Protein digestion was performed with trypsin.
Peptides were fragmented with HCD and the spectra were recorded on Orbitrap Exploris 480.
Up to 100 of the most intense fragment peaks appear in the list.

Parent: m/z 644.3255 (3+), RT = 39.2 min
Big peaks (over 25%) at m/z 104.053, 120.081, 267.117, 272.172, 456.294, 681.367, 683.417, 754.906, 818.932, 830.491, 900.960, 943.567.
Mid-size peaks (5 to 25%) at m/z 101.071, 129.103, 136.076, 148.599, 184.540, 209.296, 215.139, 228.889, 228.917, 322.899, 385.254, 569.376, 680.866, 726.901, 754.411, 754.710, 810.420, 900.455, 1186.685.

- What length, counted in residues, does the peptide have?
  15 residues long.

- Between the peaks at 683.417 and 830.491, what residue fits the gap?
  The match is phenylalanine (F): gap 147.074, residue mass 147.068.

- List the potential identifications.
  1. MYEFC(pam)DKLFNIALPR	90%

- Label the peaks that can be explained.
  {"272.17": "y2", "385.25": "y3", "456.29": "y4", "569.38": "y5", "683.42": "y6", "830.49": "y7", "943.57": "y8", "1186.69": "y10", "680.87": "y11^2", "754.41": "y12^2", "818.93": "y13^2", "900.46": "y14^2", "810.42": "y13-17^2", "267.12": "a2", "104.05": "imm. M", "120.08": "imm. F", "136.08": "imm. Y", "681.37": "y11^2 iso1", "754.91": "y12^2 iso1", "900.96": "y14^2 iso1"}